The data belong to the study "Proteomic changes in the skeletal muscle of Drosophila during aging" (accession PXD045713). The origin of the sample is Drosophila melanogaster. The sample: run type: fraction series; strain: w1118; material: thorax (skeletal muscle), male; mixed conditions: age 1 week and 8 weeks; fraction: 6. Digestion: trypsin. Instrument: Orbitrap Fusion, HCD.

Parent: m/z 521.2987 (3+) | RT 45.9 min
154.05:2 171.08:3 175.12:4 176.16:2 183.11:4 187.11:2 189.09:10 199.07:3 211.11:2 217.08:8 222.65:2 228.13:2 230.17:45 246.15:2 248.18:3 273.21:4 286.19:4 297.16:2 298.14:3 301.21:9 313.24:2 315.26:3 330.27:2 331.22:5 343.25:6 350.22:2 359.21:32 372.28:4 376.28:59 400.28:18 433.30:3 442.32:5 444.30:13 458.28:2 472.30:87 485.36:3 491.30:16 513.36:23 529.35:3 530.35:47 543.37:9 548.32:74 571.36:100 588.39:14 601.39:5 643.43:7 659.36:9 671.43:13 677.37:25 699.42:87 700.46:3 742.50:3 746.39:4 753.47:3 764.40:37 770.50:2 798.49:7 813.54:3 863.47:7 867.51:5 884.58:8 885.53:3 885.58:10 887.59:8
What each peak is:
* 376.28 = y(1)
* 491.30 = y(2)
* 246.15 = y(2)(2+)
* 548.32 = y(3)
* 677.37 = y(4)
* 764.40 = y(5)
* 863.47 = y(6)
* 359.21 = b(1)
* 472.30 = b(2)
* 571.36 = b(3)
* 699.42 = b(4)
* 798.49 = b(5)
* 885.53 = b(6)
* 659.36 = y(4)-18
* 746.39 = y(5)-18
* 867.51 = b(6)-18
* 331.22 = a(1)
* 444.30 = a(2)
* 543.37 = a(3)
* 671.43 = a(4)
* 770.50 = a(5)
* 187.11 = int(VS)
* 189.09 = int(SE-28)
* 199.07 = int(SE-18)
* 217.08 = int(SE)
* 228.13 = int(VQ)
* 230.17 = tag ion
Hits: {"[TMT6plex]-EIVQVSEGDK[TMT6plex]": 0.99}
Modifications: a TMT 6/10/11-plex tag on the N-terminus and a TMT 6/10/11-plex tag on K10; Calculated mass: 1560.8765 Da; Precursor error: -1.4 ppm; Share of listed intensity explained: 74%; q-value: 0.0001; Neutral mass: 1560.874 Da